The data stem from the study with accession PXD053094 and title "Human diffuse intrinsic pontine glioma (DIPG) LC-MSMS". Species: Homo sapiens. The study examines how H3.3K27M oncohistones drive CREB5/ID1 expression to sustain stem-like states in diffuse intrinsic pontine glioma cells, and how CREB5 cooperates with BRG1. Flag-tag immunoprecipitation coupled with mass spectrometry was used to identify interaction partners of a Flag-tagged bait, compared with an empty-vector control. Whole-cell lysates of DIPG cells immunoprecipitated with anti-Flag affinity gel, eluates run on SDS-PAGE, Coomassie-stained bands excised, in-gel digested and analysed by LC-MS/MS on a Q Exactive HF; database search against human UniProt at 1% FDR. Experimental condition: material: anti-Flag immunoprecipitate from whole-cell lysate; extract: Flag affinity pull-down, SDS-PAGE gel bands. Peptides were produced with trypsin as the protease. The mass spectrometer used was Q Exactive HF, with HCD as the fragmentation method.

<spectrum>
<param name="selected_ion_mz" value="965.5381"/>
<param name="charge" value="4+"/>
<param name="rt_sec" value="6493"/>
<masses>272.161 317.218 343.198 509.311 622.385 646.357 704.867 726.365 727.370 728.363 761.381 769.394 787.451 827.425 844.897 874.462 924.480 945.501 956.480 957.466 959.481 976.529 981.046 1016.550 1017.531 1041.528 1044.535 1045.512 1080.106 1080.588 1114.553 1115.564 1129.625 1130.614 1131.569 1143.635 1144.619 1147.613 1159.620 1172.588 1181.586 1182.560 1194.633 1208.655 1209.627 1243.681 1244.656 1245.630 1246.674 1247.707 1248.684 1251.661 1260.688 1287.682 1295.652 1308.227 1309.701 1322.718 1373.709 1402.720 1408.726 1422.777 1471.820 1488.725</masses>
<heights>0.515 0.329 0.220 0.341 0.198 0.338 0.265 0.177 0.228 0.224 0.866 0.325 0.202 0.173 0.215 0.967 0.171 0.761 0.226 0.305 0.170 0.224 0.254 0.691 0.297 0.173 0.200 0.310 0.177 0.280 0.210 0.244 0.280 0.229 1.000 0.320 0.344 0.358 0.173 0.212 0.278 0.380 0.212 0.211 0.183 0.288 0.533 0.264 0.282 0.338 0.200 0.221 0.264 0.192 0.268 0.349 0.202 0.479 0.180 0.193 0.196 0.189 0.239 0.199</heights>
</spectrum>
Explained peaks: 272.161 = b3 | 317.218 = y3 | 343.198 = b4 | 509.311 = b6-H2O | 622.385 = b7-H2O | 646.357 = y6 | 761.381 = y7 | 874.462 = y8 | 924.480 = y17^2 | 945.501 = y9 | 1016.550 = y10 | 1080.106 = b20^2 | 1114.553 = y11-NH3 | 1115.564 = y11-NH3 13C | 1129.625 = b21^2 | 1131.569 = y11 | 1194.633 = y22^2 | 1243.681 = b23^2 | 1244.656 = y12 | 1308.227 = b24^2 | 1373.709 = y13 | 1471.820 = b14 | 1488.725 = y14
Best candidate: TVAALALLFAIHSYKPAPFFVLDEIDAALDNTNIGK (confidence 0.90)
Elemental formula: C181H280N42O51
Calculated mass: 3858.0608 Da
Error: +16.2 ppm
Explained intensity: 48%
Bonds covered: 16 of 35
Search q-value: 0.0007
Protein: Structural maintenance of chromosomes protein 1A (SMC1A, Q14683)
Precursor neutral mass: 3858.123 Da